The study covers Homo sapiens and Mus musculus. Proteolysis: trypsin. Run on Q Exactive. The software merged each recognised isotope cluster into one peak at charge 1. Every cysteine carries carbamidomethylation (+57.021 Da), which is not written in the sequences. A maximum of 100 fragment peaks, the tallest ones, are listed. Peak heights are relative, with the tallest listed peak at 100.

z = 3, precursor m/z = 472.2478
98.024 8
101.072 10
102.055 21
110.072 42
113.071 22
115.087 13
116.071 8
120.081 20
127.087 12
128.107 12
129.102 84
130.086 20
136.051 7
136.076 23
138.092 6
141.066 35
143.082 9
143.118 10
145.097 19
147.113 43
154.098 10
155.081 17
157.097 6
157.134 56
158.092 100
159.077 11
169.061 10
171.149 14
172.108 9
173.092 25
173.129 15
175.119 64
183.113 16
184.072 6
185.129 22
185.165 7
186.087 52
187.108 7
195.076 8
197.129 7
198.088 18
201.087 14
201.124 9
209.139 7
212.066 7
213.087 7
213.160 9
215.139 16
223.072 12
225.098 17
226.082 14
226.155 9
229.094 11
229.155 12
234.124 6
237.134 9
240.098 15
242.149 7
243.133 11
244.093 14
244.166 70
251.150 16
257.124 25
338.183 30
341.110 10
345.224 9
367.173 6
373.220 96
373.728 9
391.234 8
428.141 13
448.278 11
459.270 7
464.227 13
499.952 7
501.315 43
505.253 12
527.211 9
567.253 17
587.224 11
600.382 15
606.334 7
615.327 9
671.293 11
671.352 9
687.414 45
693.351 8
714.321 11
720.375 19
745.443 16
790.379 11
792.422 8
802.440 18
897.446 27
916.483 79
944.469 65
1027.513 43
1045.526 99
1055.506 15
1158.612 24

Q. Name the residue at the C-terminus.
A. Arginine (R)

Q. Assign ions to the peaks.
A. 175.119 y1, 373.220 y3, 501.315 y4, 600.382 y5, 687.414 y6, 802.440 y7, 916.483 y8, 1045.526 y9, 1158.612 y10, 615.327 y11++, 186.087 b2, 257.124 b3, 1027.513 y9-H2O, 169.061 b2-NH3, 240.098 b3-NH3, 158.092 a2, 102.055 E immonium

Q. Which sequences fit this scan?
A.
  NAAIENDSVKPTR, 99%

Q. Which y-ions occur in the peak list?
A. y1, y3, y4, y5, y6, y7, y8, y9, y10 and y11.

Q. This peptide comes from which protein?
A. Leucine zipper protein 1 (Luzp1, Q8R4U7, Mus musculus), residues 711 to 723; the same sequence is also encoded elsewhere (other genes: 1).

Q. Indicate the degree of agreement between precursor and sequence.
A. theoretical_mz=472.2477; error=+0.3 ppm.

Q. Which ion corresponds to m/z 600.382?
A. m/z 600.382 represents y5, namely the last 5 residues (VKPTR), charge 1+.